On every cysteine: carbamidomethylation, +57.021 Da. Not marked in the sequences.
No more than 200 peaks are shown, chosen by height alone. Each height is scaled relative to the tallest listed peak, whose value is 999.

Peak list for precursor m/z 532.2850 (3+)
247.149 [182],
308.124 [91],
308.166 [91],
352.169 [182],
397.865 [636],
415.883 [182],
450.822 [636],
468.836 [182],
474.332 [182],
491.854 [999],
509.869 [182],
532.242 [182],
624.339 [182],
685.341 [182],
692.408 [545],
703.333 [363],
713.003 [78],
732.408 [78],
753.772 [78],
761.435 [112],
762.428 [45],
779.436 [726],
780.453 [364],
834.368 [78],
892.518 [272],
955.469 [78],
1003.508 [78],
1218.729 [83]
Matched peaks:
mz,ion
474.332,y4+
692.408,y6+
779.436,y7+
892.518,y8+
624.339,y11++
247.149,b2+
703.333,b6+
761.435,y7-H2O+
Leading candidate: VFTPEEISSMILTK [0.90]
PTMs: none; Chemical formula: C72H119N15O23S; Share of listed intensity explained: 36%; Cleavages seen: 6 of 13; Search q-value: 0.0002; Neutral mass: 1593.833 Da; Stretches of unproven order: V1-F2, P4-E6, S9-M10, I11-K14

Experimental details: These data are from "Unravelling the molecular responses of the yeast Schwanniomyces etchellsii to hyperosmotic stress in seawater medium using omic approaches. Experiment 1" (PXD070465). Experimental condition: organism: Schwanniomyces etchellsii; strain: CECT 11406; material: yeast cells. The protein sample was treated with trypsin for digestion. Analysis was carried out on TripleTOF 6600+.